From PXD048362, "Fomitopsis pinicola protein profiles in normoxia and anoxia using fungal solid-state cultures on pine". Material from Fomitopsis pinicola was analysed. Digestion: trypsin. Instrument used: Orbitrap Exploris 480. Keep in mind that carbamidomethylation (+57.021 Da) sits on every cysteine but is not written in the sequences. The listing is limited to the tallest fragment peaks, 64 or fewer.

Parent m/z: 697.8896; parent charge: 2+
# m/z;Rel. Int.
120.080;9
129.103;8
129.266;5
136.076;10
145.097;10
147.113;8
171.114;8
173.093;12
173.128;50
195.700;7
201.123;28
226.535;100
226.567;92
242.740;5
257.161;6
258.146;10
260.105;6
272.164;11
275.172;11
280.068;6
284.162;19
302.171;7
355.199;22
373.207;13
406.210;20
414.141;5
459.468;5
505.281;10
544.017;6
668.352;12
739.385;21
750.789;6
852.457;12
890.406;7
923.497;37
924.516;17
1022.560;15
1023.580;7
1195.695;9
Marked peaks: 147.11 y1+ +K, 275.17 y2+ +Q, 406.21 y3+ +M, 505.28 y4+ +V, 668.35 y5+ +Y, 739.39 y6+ +A, 852.46 y7+ +L, 923.50 y8+ +A, 1022.56 y9+ +V, 201.12 b2+ +SI, 302.17 b3+ +T, 373.21 b4+ +A, 129.10 y1-H2O+, 257.16 y2-H2O+, 258.15 y2-NH3+, 284.16 b3-H2O+, 355.20 b4-H2O+, 173.13 a2+, 145.10 internal-TA-CO, 171.11 internal-AV, 173.09 internal-TA, 260.11 internal-MQ, 136.08 imm. Y
Interpretation: SITAVALAYVMQK (98%)
PTMs: none; Formula: C63H107N15O18S; Monoisotopic mass: 1393.7639 Da; Share of listed intensity explained: 54%; Bond coverage: 11 of 12; Order not fixed by the main ion series: S1-I2